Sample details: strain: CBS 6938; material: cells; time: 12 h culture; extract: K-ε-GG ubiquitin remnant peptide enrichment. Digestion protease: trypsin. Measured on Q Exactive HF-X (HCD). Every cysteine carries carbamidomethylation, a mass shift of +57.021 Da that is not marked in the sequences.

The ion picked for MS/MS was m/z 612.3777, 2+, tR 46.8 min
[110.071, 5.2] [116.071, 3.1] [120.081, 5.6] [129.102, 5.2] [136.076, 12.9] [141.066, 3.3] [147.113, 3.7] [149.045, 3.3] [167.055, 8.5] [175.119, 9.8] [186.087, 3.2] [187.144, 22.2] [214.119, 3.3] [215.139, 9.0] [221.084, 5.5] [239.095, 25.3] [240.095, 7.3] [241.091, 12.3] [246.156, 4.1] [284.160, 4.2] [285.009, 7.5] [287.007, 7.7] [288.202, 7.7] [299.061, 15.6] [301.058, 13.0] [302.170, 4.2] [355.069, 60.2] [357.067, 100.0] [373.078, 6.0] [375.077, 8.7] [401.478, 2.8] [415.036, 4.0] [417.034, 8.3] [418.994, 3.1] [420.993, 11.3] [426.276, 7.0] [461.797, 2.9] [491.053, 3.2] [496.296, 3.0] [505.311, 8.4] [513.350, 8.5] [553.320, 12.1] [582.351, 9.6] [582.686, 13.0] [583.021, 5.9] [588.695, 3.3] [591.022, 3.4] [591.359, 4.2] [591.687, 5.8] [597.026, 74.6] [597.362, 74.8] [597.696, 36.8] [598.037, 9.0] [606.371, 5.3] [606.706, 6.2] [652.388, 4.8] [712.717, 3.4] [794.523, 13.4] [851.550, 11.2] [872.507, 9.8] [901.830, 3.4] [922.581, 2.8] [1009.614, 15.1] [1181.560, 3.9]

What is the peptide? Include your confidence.
TLSAGPLAPIKR
Conf.: almost certain, 99%

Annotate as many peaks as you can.
187.144 -> a2 | 1009.614 -> y10 | 794.523 -> y7 | 851.550 -> y8 | 175.119 -> y1 | 215.139 -> b2 | 513.350 -> y4 | 505.311 -> y10++ | 426.276 -> y8++ | 284.160 -> b3-H2O | 302.170 -> b3 | 461.797 -> y9++ | 922.581 -> y9

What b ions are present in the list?
b2 and b3.

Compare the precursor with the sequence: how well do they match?
Calculated m/z: 612.3772; error: +0.9 ppm.

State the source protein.
Cytochrome P450 CYP2 subfamily (A0A0F7SWK9), residues 210 to 221; the same sequence is also encoded elsewhere (other genes: 1).

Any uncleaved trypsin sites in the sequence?
n = 1; after K11.